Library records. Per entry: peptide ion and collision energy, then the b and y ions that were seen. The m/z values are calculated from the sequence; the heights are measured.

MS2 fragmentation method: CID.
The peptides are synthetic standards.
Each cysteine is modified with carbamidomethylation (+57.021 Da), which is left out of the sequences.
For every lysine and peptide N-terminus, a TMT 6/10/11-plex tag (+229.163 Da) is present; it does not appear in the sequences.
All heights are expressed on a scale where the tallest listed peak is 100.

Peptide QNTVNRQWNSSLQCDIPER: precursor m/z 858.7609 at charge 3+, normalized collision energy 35
-----
358.229 | 2 b1
401.214 | 4 y3
471.770 | 2 b6^2
472.272 | 2 b2
514.298 | 37 y4
515.753 | 10 y8^2
573.319 | 2 b3
629.325 | 3 y5
659.806 | 2 y11^2
672.388 | 3 b4
685.860 | 2 b9^2
729.376 | 6 b10^2
772.892 | 4 b11^2
786.431 | 3 b5
789.356 | 3 y6
816.875 | 2 y13^2
829.434 | 4 b12^2
893.463 | 6 b13^2
894.926 | 2 y14^2
917.415 | 5 y7
942.532 | 1 b6
951.947 | 2 y15^2
973.479 | 3 b14^2
1001.482 | 2 y16^2
1030.992 | 100 b15^2
1070.590 | 1 b7
1087.534 | 9 b16^2
1109.027 | 5 y18^2
1117.531 | 2 y9
1200.582 | 7 b18^2
1204.563 | 3 y10
1318.606 | 2 y11
1544.777 | 1 b11
-----

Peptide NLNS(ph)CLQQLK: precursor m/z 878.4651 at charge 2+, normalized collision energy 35
-----
344.213 | 14 b1
376.276 | 100 y1
429.784 | 11 y5^2
457.297 | 18 b2
489.360 | 46 y2
509.799 | 4 y6^2
571.340 | 25 b3
593.299 | 6 y7^2
617.418 | 31 y3
650.320 | 5 y8^2
706.862 | 30 y9^2
738.339 | 7 b4
745.477 | 25 y4
858.561 | 21 y5
898.369 | 3 b5
1011.453 | 17 b6
1018.592 | 66 y6
1139.512 | 16 b7
1185.590 | 13 y7
1267.570 | 10 b8
1299.633 | 6 y8
1380.654 | 27 b9
1412.717 | 4 y9
-----

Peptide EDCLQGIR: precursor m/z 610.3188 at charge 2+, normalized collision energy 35
-----
175.119 | 7 y1
288.203 | 4 y2
345.224 | 19 y3
359.213 | 15 b1
473.283 | 11 y4
474.240 | 100 b2
586.367 | 39 y5
634.270 | 23 b3
746.398 | 91 y6
747.354 | 57 b4
861.425 | 16 y7
875.413 | 31 b5
932.435 | 27 b6
1045.519 | 29 b7
-----

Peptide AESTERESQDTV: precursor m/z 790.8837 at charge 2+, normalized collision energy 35
-----
301.207 | 2 b1
430.250 | 4 b2
452.240 | 2 b6^2
516.762 | 3 b7^2
560.278 | 2 b8^2
618.330 | 2 b4
624.307 | 4 b9^2
681.820 | 100 b10^2
732.344 | 11 b11^2
747.372 | 7 b5
834.395 | 5 y7
1064.485 | 1 y9
1151.517 | 5 y10
1280.560 | 2 y11
-----

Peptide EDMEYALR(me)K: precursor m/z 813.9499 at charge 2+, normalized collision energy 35
-----
359.213 | 24 b1
376.276 | 63 y1
447.292 | 12 y5^2
474.240 | 85 b2
511.813 | 10 y6^2
546.393 | 2 y2
577.334 | 93 y7^2
605.280 | 20 b3
626.316 | 13 b8^2
634.847 | 36 y8^2
659.477 | 9 y3
730.514 | 33 y4
734.323 | 60 b4
893.577 | 71 y5
897.386 | 16 b5
968.423 | 19 b6
1022.620 | 11 y6
1081.507 | 21 b7
1153.660 | 100 y7
1251.624 | 25 b8
1268.687 | 16 y8
-----

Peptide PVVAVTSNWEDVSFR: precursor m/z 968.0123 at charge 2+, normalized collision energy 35
-----
409.219 | 8 y3
426.291 | 57 b2
508.288 | 86 y4
525.360 | 78 b3
526.743 | 14 y8^2
596.397 | 86 b4
623.315 | 30 y5
695.465 | 73 b5
705.836 | 3 y12^2
752.357 | 14 y6
796.513 | 38 b6
883.545 | 11 b7
938.437 | 16 y7
997.588 | 16 b8
1052.480 | 16 y8
1139.512 | 38 y9
1183.667 | 14 b9
1240.559 | 84 y10
1312.710 | 19 b10
1339.628 | 59 y11
1410.665 | 100 y12
1427.737 | 62 b11
1509.733 | 46 y13
1526.805 | 16 b12
1608.802 | 11 y14
1613.837 | 3 b13
1760.906 | 8 b14
-----